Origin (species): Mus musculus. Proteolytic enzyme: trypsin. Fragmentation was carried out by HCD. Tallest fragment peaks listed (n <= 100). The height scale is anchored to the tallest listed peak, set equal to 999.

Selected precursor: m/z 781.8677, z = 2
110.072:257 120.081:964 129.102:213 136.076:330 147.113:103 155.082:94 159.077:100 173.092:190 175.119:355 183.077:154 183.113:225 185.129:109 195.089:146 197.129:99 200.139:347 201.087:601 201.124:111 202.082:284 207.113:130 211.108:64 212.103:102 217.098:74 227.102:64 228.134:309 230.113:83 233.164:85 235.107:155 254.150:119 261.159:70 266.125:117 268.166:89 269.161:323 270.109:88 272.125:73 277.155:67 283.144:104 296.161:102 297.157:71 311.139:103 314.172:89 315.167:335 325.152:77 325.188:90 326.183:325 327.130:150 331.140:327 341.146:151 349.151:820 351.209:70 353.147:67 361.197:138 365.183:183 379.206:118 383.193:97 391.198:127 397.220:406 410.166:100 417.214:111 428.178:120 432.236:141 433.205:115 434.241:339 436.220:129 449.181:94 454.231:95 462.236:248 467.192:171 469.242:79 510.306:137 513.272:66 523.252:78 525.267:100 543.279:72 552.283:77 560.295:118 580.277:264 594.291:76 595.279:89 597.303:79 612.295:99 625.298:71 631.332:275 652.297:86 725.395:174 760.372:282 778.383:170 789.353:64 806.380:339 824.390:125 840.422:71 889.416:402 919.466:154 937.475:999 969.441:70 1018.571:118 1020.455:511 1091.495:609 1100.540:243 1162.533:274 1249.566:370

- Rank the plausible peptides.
  EALSAAMEEAQAWR
Probability: 99%

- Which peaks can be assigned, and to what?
  - 175.12: y1
- 361.20: y2
- 432.24: y3
- 560.30: y4
- 631.33: y5
- 760.37: y6
- 889.42: y7
- 1020.46: y8
- 1091.50: y9
- 1162.53: y10
- 1249.57: y11
- 201.09: b2
- 314.17: b3
- 543.28: b6
- 183.08: b2-H2O
- 296.16: b3-H2O
- 383.19: b4-H2O
- 454.23: b5-H2O
- 525.27: b6-H2O
- 173.09: a2
- 212.10: int SAA-H2O
- 230.11: int SAA
Probably mixed in: FSNLYPDNTLAGHI, 2+, precursor 781.39. Ions: b2 235.11, y2 269.16, y3 326.18, b3 349.15, y4 397.22, b4 462.24, y5 510.31, b5 625.30, y7 725.40, y8 840.42, y9 937.48, y10 1100.54